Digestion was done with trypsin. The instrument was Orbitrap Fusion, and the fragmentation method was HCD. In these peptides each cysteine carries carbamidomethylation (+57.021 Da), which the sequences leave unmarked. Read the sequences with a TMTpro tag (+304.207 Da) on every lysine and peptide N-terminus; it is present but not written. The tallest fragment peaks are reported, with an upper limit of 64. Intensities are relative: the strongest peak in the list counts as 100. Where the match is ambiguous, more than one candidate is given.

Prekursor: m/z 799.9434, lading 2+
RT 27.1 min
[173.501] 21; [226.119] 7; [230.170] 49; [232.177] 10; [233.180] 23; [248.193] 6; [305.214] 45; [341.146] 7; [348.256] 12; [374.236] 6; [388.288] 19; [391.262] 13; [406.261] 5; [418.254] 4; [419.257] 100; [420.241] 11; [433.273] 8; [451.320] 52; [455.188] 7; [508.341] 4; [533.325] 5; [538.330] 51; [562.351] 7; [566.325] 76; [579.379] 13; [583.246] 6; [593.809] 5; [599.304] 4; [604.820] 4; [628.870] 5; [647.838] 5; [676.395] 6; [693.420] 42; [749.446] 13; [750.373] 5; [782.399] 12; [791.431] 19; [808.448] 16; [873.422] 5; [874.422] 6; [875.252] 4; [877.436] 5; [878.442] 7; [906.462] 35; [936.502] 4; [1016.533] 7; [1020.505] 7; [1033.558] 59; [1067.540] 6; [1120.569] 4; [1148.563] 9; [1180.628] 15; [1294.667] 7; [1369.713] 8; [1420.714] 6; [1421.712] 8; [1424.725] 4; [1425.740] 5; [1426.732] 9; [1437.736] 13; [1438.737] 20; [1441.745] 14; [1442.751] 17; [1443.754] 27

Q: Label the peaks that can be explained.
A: 419.26 is b1, 566.33 is b2, 1033.56 is y6, 451.32 is y1, 538.33 is a2, 305.21 is tag ion, 693.42 is y3, 906.46 is b5, 791.43 is b4, 808.45 is y4, 1180.63 is y7, 579.38 is y2, 391.26 is a1, 1148.56 is b7, 341.15 is internal PQD, 1016.53 is y6-NH3, 226.12 is internal PQ, 455.19 is internal PQDN, 562.35 is y2-NH3, 1020.51 is b6, 676.40 is y3-NH3, 583.25 is internal PQDNQ, 1120.57 is a7, 936.50 is y5

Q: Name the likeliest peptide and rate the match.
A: NFPQDNQK
Certainty: firm, 99%
Other candidates: -